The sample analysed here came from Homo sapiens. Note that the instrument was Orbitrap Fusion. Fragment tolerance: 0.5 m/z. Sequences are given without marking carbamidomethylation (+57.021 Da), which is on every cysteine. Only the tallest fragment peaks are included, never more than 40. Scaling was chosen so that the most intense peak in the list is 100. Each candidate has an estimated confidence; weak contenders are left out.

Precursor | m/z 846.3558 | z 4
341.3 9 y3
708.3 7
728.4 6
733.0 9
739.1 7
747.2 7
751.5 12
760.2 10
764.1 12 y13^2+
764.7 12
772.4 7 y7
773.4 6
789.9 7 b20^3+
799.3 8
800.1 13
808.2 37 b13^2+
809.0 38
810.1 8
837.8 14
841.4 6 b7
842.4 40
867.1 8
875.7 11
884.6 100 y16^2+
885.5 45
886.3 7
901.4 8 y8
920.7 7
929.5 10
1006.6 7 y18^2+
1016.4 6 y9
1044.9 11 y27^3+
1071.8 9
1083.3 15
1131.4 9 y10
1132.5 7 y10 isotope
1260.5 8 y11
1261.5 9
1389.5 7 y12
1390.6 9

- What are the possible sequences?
  K(+8.01)DDSEEEK(+8.01)EK(+8.01)EEDPGSHEEDDESSEQGEK(+8.01)
P(correct): 0.99
Close rivals: none

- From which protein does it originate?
  Sarcoplasmic reticulum histidine-rich calcium-binding protein (HRC, P23327), residues 479 to 507.

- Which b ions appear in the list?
  b7, b13 and b20.

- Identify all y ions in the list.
  y3, y7, y8, y9, y10, y11, y12, y13, y16, y18 and y27.

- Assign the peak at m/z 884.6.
  The m/z 884.6 peak is y16^2+, meaning the last 16 residues (PGSHEEDDESSEQGEK), charge 2+.